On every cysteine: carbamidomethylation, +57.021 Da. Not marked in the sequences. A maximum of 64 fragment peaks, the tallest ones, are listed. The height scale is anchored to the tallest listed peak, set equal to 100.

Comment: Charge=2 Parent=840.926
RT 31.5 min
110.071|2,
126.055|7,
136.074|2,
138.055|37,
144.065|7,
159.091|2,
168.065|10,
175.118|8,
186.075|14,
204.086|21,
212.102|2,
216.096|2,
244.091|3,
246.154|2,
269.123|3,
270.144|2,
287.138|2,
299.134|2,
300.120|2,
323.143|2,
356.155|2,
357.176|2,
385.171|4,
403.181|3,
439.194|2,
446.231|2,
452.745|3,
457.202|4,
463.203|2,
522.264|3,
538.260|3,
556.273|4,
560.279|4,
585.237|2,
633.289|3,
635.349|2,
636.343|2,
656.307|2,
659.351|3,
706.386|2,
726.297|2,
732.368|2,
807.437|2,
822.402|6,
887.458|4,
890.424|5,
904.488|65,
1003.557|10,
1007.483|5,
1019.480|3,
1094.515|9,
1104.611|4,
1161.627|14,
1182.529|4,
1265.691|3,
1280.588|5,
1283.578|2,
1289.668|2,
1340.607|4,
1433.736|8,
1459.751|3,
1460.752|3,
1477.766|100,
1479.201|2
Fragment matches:
  175.118 y1 +R
  522.264 y4 +AFE
  635.349 y5 +L
  706.386 y6 +A
  807.437 y7 +T
  904.488 y8 +P
  452.745 y8++
  1003.557 y9 +V
  1104.611 y10 +T
  1161.627 y11 +G
  1289.668 y12 +Q
  287.138 y2-NH3
  887.458 y8-NH3
  636.343 y12-H2O++
  299.134 b3-H2O
  300.120 b3-NH3
  356.155 b4-H2O
  457.202 b5-H2O
  556.273 b6-H2O
  138.055 oxonium HexNAc fragment
  144.065 oxonium HexNAc fragment
  168.065 oxonium HexNAc-2H2O
  186.075 oxonium HexNAc-H2O
  204.086 oxonium HexNAc
  1477.766 Y0
  216.096 SQ internal
  270.144 PTA internal
Proposed peptide: TSQGTVPTALAFER with O-linked sugar of composition HexNAc1 (+203.079 Da) (unlocalised)
Match confidence: 90%
Runners-up: nothing close

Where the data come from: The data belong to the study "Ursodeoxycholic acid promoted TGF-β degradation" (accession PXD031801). The biological source of the sample is Mus musculus. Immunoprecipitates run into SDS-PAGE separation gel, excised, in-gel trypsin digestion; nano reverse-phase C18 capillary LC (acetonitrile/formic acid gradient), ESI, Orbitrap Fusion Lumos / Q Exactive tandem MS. Sample conditions: strain: HEK293T; material: immunoprecipitate from cells. The digestion used trypsin. Measured on Orbitrap Fusion Lumos (HCD).